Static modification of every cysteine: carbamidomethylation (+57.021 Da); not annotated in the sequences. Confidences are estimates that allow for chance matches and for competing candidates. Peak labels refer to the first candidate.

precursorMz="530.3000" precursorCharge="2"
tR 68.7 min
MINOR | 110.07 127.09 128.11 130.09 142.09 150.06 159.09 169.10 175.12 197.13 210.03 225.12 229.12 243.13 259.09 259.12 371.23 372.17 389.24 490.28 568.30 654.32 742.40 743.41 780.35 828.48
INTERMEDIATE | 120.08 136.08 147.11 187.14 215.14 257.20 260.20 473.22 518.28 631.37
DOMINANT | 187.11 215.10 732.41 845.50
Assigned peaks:
147.11  y1 +K
260.20  y2 +L
389.24  y3 +E
518.28  y4 +E
631.37  y5 +L
732.41  y6 +T
845.50  y7 +L
215.10  b2 +DV
130.09  y1-NH3
371.23  y3-H2O
187.11  a2
187.14  int(LT-CO)
197.13  int(LT-H2O)
215.14  int(LT)
225.12  int(LE-H2O)
243.13  int(LE)
259.09  int(EE)
372.17  int(LEE)
473.22  int(TLEE)
Best match: DVLTLEELK, probability 0.99
Formula: C47H82N10O17
Calculated monoisotopic mass: 1058.5859 Da
Matched intensity: 75%
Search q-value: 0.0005
Order not shown by the fragments: D1-V2

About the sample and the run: The analysed material came from Drosophila melanogaster. Digestion was done with trypsin. The data come from Q Exactive.